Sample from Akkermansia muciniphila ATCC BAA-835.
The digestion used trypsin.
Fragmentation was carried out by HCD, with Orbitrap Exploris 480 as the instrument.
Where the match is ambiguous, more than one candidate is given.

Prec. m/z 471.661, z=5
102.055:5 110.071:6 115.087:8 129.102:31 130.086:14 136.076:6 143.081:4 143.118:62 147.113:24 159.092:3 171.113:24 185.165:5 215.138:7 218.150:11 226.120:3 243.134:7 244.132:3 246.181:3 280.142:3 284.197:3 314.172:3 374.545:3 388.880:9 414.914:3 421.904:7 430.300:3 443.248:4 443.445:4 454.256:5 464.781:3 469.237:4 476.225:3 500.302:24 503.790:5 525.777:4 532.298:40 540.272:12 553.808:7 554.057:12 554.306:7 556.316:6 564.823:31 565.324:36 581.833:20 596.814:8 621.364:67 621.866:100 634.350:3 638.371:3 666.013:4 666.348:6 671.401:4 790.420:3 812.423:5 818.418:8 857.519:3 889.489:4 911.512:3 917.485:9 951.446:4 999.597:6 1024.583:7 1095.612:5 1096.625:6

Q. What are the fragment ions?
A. y1 147.113, y2 246.181, y8^2+ 454.256, y9^2+ 503.790, y10^2+ 532.298, y11^2+ 581.833, y12^2+ 638.371, y19^5+ 443.248, b2 143.081, b3 280.142, b8 951.446, b8^2+ 476.225, b9^2+ 540.272, b10^2+ 596.814, b18^3+ 666.013, y1-H2O 129.102, y1-NH3 130.086, y8-H2O 889.489, b12-NH3^2+ 666.348, a2 115.087, immonium H 110.071, immonium Y 136.076, immonium W 159.092, y19^5+ 13C 443.445

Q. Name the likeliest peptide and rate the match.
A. AAHKQNWDKIVGVYRDGGLVK, 0.99
Likely also present: AVLEAAGVRDIVAK/3 at m/z 471.28, with b2 171.113, y2 218.150, b3 284.197, y4 430.300, y8 857.519, y10 999.597, b11 1095.612